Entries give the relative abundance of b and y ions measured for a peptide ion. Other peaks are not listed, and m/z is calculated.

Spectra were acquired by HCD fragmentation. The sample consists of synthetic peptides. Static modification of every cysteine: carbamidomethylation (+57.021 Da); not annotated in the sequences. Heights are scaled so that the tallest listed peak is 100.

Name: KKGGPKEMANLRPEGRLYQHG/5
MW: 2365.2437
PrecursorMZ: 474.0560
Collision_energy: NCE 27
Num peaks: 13
129.102 100 b2^2
213.098 7 y2
298.698 11 b6^2
363.219 10 b7^2
415.717 56 y7^2
480.588 15 y12^3
504.267 26 y13^3
512.949 25 b14^3
528.765 70 y9^2
547.947 74 y14^3
590.962 89 y15^3
633.660 13 y16^3
676.039 13 b18^3

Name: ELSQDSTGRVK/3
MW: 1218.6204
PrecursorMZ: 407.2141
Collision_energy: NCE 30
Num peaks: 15
147.113 15 y1
230.156 2 y4^2
243.134 4 b2
246.181 4 y2
280.679 13 y5^2
324.195 31 y6^2
381.709 51 y7^2
402.282 2 y3
445.738 14 y8^2
459.304 40 y4
489.254 100 y9^2
545.796 4 y10^2
560.352 44 y5
647.383 52 y6
762.410 80 y7

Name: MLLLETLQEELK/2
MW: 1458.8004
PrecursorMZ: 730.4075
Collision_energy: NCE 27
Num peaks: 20
147.113 7 y1
245.132 99 b2
260.197 7 y2
358.216 78 b3
389.239 6 y3
471.300 13 b4
518.282 13 y4
551.803 5 y9^2
600.343 8 b5
608.345 15 y10^2
646.341 22 y5
664.887 3 y11^2
701.390 5 b6
759.425 17 y6
814.474 3 b7
860.472 60 y7
989.515 100 y8
1102.599 76 y9
1215.683 59 y10
1328.767 5 y11

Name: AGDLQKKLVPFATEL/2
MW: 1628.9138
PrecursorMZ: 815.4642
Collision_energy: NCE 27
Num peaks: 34
129.066 2 b2
132.102 2 y1
244.093 23 b3
261.145 9 y2
357.177 15 b4
362.192 15 y3
433.229 7 y4
477.293 2 b9^2
485.235 14 b5
525.819 2 b10^2
573.350 1 y10^2
580.298 2 y5
599.353 10 b11^2
613.330 7 b6
634.872 26 b12^2
637.379 2 y11^2
677.350 96 y6
685.396 32 b13^2
693.921 7 y12^2
741.425 20 b7
749.917 59 b14^2
751.435 2 y13^2
776.419 10 y7
779.946 1 y14^2
854.509 20 b8
953.578 100 b9
1017.598 6 y9
1050.631 3 b10
1145.693 6 y10
1197.699 8 b11
1268.736 15 b12
1273.751 3 y11
1369.784 6 b13
1498.826 1 b14

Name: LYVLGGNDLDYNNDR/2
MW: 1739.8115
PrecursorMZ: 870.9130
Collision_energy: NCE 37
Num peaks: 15
175.119 32 y1
277.155 100 b2
290.146 4 y2
376.223 12 b3
404.189 3 y3
518.232 9 y4
681.295 52 y5
796.322 18 y6
909.406 22 y7
1024.433 5 y8
1138.476 4 y9
1195.497 10 y10
1252.519 41 y11
1365.603 18 y12
1464.671 4 y13

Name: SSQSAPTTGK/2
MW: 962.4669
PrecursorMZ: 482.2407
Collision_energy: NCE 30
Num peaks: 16
147.113 6 y1
175.071 21 b2
204.134 11 y2
252.145 17 y5^2
287.663 3 y6^2
303.130 5 b3
305.182 16 y3
390.162 5 b4
395.209 6 y8^2
406.230 10 y4
438.725 1 y9^2
461.199 1 b5
503.282 90 y5
574.320 34 y6
661.352 100 y7
789.410 19 y8

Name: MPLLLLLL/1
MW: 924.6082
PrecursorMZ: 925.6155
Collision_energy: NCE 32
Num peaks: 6
229.101 12 b2
245.186 7 y2
342.185 100 b3
455.269 82 b4
568.353 61 b5
681.437 25 b6